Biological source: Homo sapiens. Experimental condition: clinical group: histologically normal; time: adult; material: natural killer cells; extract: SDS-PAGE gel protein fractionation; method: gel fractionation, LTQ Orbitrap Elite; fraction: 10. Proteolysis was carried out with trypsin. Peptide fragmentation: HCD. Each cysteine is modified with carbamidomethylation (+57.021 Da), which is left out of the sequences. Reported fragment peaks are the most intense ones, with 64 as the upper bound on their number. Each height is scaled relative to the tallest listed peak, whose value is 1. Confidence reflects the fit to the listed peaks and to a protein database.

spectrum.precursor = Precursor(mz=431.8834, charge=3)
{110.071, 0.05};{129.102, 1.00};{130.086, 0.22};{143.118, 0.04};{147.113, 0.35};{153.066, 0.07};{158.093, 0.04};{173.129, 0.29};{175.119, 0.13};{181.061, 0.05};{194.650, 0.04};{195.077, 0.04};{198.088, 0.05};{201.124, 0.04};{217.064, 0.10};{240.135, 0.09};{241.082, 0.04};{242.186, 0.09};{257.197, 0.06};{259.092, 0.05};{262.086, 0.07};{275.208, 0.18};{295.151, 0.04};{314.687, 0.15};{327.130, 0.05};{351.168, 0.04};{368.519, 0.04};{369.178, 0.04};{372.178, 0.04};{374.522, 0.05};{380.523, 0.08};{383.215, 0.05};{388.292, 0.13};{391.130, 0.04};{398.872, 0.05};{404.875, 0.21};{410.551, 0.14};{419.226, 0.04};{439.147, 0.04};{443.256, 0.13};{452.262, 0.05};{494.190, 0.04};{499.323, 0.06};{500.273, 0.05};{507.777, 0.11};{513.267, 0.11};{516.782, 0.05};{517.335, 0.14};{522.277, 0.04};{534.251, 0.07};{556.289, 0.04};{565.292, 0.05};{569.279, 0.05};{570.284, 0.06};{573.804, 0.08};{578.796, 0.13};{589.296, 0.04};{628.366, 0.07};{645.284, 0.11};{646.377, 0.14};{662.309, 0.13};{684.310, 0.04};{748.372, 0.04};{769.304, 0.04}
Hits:
  M[Oxidation]NEEKEELKK [secure, 99%]
Modifications: oxidation on M1
Chemical formula: C53H92N14O21S
Share of listed intensity explained: 56%
Backbone bonds with an ion: 8 of 9
Protein: TNFAIP3-interacting protein 1 (TNIP1, Q15025)
Location: 483-492
Species: Homo sapiens
Precursor neutral mass: 1292.628 Da
Assigned peaks:
129.102  y1-18
130.086  y1-17
147.113  y1
194.650  y3^2
198.088  b2-64
257.197  y2-18
262.086  b2
275.208  y2
314.687  y5-18^2
327.130  b3-64
372.178  EEL internal
388.292  y3
391.130  b3
410.551  precursor-64^3
443.256  y7-18^2
452.262  y7^2
499.323  y4-18
500.273  KEEL internal
507.777  y8-18^2
516.782  y8^2
517.335  y4
565.292  y9-17^2
573.804  y9^2
628.366  y5-18
646.377  y5